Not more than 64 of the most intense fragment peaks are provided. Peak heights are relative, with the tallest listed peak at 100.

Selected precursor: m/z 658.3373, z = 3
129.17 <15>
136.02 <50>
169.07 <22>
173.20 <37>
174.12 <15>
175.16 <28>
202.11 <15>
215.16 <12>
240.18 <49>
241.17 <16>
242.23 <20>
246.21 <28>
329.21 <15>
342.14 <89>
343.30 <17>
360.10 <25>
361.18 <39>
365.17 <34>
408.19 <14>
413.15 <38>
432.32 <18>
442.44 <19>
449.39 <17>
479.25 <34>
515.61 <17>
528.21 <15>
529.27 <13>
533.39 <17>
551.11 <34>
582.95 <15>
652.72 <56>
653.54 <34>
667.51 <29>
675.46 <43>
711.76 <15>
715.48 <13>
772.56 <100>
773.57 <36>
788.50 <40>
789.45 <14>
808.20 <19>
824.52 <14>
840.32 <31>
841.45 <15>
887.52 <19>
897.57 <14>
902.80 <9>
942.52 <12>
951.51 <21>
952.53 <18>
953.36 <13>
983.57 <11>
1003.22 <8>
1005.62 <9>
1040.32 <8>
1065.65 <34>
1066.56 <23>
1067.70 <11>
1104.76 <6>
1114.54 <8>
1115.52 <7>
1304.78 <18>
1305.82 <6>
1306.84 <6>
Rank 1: QRAAGALGSASSGSMPNLAAR
ID confidence: firm
Other candidates: -
Share of listed intensity explained: 17%; Backbone bonds with an ion: 5 of 20; Source protein: FERM domain-containing protein 4A (Frmd4a, Q8BIE6); Measured neutral mass: 1971.990 Da
Ion assignments: [(175.16, "y(1)"), (246.21, "y(2)"), (442.44, "b(10)^2+"), (652.72, "prec-H2O^3+"), (715.48, "b(16)^2+"), (772.56, "y(7) or b(17)^2+"), (1114.54, "b(13)")]

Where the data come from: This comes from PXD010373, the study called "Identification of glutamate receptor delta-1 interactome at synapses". Derived from Mus musculus. The sample: strain: Swiss; material: brain synaptic membrane fraction; time: postnatal day 15; extract: immunoprecipitation, on-bead tryptic digest. Protein cleavage by trypsin. Acquired on Orbitrap Fusion Lumos with HCD. MS2 resolution: low (0.5 m/z tolerance).